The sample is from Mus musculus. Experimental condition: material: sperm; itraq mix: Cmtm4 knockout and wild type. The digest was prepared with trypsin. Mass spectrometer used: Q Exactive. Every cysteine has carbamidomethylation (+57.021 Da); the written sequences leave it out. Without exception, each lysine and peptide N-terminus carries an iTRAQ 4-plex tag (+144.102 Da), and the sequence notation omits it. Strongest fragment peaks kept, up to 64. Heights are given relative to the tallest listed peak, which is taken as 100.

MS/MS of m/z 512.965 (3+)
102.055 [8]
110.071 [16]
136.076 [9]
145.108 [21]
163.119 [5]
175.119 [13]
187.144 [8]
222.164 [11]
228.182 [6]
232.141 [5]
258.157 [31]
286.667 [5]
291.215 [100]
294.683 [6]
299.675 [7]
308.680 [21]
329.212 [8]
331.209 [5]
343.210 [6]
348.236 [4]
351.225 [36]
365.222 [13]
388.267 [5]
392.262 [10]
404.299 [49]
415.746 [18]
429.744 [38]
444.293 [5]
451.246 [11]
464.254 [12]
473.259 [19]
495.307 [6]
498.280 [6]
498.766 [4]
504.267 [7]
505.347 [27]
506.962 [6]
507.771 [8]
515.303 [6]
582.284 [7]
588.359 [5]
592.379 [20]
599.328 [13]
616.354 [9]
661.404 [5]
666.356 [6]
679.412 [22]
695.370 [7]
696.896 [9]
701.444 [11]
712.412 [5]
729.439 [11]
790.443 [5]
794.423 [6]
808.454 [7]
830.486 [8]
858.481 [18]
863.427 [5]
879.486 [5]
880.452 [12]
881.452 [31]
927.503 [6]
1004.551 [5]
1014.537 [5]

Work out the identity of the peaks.
291.215 → y1+ +K
404.299 → y2+ +L
505.347 → y3+ +T
592.379 → y4+ +S
679.412 → y5+ +S
808.454 → y6+ +E
515.303 → b3+ +VRD
258.157 → b3++
616.354 → b4+ +T
308.680 → b4++
729.439 → b5+ +L
365.222 → b5++
858.481 → b6+ +E
429.744 → b6++
473.259 → b7++ +S
661.404 → y5-H2O+
790.443 → y6-H2O+
498.280 → b3-NH3+
599.328 → b4-NH3+
299.675 → b4-H2O++
712.412 → b5-NH3+
927.503 → b7-H2O+
464.254 → b7-H2O++
1014.537 → b8-H2O+
507.771 → b8-H2O++
588.359 → a4+
701.444 → a5+
830.486 → a6+
506.962 → prec-H2O+++
102.055 → imm(E)
145.108 → cleaved tag

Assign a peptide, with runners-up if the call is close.
VRDTLESSTLK (very high)

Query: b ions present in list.
b3, b4, b5, b6 and b7.

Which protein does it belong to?
Coiled-coil domain-containing protein 183 (Ccdc183, A2AJB1), residues 468 to 478.